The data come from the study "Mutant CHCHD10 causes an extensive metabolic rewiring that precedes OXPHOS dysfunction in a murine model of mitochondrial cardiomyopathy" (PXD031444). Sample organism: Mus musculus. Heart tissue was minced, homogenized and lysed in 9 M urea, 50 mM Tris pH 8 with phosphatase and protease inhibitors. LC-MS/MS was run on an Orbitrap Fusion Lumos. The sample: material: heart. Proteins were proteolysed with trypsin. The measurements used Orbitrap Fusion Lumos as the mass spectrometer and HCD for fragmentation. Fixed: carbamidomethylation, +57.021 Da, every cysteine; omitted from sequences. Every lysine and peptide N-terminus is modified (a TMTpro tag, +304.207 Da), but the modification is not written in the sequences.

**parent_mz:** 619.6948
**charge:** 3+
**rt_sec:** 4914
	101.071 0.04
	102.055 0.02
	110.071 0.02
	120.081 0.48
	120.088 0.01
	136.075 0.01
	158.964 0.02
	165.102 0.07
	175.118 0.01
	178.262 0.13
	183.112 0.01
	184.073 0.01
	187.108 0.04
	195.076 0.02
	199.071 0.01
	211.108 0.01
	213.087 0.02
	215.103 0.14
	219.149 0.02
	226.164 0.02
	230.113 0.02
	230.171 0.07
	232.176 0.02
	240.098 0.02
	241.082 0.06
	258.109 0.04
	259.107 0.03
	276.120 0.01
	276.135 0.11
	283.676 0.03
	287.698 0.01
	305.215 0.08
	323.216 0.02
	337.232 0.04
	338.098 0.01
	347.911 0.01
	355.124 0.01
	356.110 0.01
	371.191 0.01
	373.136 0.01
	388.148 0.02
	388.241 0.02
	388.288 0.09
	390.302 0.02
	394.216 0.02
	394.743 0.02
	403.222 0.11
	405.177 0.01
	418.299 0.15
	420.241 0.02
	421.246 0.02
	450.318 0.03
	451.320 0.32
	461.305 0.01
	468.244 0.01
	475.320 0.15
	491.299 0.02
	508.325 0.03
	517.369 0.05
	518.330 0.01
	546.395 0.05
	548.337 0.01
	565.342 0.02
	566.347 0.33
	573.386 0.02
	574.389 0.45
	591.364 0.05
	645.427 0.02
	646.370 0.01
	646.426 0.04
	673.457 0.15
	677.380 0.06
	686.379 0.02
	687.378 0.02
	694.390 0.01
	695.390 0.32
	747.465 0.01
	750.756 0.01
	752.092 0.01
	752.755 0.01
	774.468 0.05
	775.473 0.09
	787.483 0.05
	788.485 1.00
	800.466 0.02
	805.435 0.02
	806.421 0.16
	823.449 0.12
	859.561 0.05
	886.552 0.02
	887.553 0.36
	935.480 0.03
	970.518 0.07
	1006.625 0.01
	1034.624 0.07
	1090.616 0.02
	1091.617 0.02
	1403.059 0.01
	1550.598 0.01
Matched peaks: immonium Q (101.071), immonium E (102.055), immonium F (120.081), VD-CO internal (187.108), VD internal (215.103), y1++ (226.164), QE-CO internal (230.113), QE-H2O internal (240.098), QE internal (258.109), FQ internal (276.135), y2++ (283.676), whole tag (305.215), QED-H2O internal (355.124), GVVD internal (371.191), QED internal (373.136), a1 (390.302), y4-H2O++ (403.222), FQE internal (405.177), b1 (418.299), y1 (451.320), b2 (475.320), a3 (546.395), y2-H2O (548.337), y2 (566.347), b3 (574.389), b4 (673.457), y3-H2O (677.380), y3 (695.390), b5 (788.485), y4-H2O (805.435), y4-NH3 (806.421), y4 (823.449), a6 (859.561), b6 (887.553), y5 (970.518), a7 (1006.625), b7 (1034.624)
Likeliest peptide: LGVVDVFQEDK, probability 0.99
Formula: C72[13C]14H139N15[15N]4O25; Theoretical neutral mass: 1856.0541 Da; Precursor mass error: +4.6 ppm; Bonds covered: 10 of 10; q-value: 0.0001; Protein match: Leukocyte elastase inhibitor (Serpinb9, O08797); Protein positions: 287-297; Organism: Mus musculus; Measured neutral mass: 1856.063 Da; Order taken from the database: none